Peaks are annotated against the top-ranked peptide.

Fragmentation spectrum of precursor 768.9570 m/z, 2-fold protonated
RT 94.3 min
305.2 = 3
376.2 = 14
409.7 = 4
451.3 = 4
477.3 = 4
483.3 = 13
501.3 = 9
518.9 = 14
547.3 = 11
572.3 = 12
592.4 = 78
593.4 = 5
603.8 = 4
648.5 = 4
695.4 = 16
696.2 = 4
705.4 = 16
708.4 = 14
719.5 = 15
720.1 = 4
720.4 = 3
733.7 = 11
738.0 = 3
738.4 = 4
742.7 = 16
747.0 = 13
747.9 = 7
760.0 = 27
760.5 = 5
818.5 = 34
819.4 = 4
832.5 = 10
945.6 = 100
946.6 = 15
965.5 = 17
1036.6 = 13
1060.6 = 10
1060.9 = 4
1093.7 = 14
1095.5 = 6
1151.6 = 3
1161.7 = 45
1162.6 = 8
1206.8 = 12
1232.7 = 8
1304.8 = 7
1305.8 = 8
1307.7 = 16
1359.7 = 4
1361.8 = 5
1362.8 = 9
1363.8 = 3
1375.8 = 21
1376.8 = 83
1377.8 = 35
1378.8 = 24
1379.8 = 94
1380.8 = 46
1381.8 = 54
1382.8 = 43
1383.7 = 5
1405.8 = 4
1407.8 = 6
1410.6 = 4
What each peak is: 376.2 (b1+) | 477.3 (b2+) | 483.3 (y5-H2O+) | 501.3 (y5+) | 572.3 (y6+) | 592.4 (b3+) | 593.4 (b3+ M+1) | 705.4 (b4+) | 719.5 (y7+) | 760.0 (precursor-H2O++) | 818.5 (b5+) | 819.4 (b5+ M+1) | 832.5 (y8+) | 945.6 (y9+) | 946.6 (y9+ M+1) | 965.5 (b6+) | 1036.6 (b7+) | 1060.6 (y10+) | 1093.7 (b8+) | 1161.7 (y11+) | 1162.6 (y11+ M+1) | 1206.8 (b9+) | 1305.8 (b10+) | 1362.8 (b11+) | 1363.8 (b11+ M+1)
Peptide call: (+304.21)-ATDLLFAGIVGR, probability 99%
Modified residues: a TMTpro tag on the N-terminus; Calculated monoisotopic mass: 1535.8996 Da; Explained intensity: 45%; From protein: Fatty acid ABC transporter ATP-binding/permease protein (KY5_2523, A0A291Q736); Location: 60-71; Taxon: Streptomyces formicae; Observed mass: 1535.899 Da; Order not fixed by the main ion series: none

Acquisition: The sample was sourced from Streptomyces formicae. The enzyme used for digestion was trypsin. Fragmentation by CID; spectra measured on Orbitrap Eclipse. Low-resolution MS/MS; allow 0.5 m/z on fragment masses.